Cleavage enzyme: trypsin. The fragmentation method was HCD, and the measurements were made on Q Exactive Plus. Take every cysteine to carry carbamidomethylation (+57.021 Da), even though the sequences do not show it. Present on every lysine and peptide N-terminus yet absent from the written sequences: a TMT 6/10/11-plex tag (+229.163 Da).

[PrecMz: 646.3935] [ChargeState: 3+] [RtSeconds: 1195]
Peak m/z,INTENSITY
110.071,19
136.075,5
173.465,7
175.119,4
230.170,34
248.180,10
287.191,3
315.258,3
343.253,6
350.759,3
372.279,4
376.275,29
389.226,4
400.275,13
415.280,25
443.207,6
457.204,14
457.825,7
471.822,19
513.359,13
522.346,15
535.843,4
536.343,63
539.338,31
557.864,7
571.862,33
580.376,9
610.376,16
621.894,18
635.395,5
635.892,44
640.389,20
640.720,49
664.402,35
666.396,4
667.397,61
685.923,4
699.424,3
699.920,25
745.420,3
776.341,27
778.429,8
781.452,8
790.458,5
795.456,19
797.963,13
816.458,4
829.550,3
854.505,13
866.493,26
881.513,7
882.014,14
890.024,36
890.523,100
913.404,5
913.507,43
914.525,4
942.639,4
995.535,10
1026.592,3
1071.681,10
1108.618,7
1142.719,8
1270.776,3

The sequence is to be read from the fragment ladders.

The neutral mass of the precursor (m/z 646.3935, 3+) is 1936.159 Da.

y ladder as read from the C-terminus, with water plus a proton (19.018) as the base:
y1 376.275: +357.257 = K(+229.16)
y2 539.338: +163.063 = Y
y3 610.376: +71.038 = A
y4 667.397: +57.021 = G
y5 795.456: +128.059 = Q
y6 866.493: +71.037 = A
y7 995.535: +129.042 = E
y8 1108.618: +113.083 = L/I
The whole peptide (MH+) lies 828.55 above the last y ion, matching unidentified residues

In the b series, reading runs from the N-terminus and begins at a proton (1.007):
b1 343.253: +342.246 = L/I with the terminal +229.16
b3 829.550: +486.297 = a gap that could be E + K(+229.16)
b4 942.639: +113.089 = L/I
b5 1071.681: +129.042 = E
b6 1142.719: +71.038 = A
b7 1270.776: +128.057 = Q

Partial sequence: L(486.297 Da)LEAQGAYK. Read L as L or I.

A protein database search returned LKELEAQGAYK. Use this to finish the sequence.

Gap 486.297 -> K[+229.1629]E (486.300)
The whole peptide comes to 1936.160 Da, against 1936.159 measured.

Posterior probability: 0.99
Annotated peaks:
immonium Y	136.075
tag ion	230.170
a1	315.258
b1	343.253
b2++	350.759
y1	376.275
b3++	415.280
b4++	471.822
b5++	536.343
y2	539.338
b6++	571.862
y3	610.376
b7++	635.892
precursor-H2O+++	640.389
precursor-NH3+++	640.720
b8++	664.402
y4	667.397
b9++	699.920
y5-NH3	778.429
b10++	781.452
y5	795.456
y10++	797.963
b3	829.550
y6	866.493
b4	942.639
y7	995.535
b5	1071.681
y8	1108.618
b6	1142.719
b7	1270.776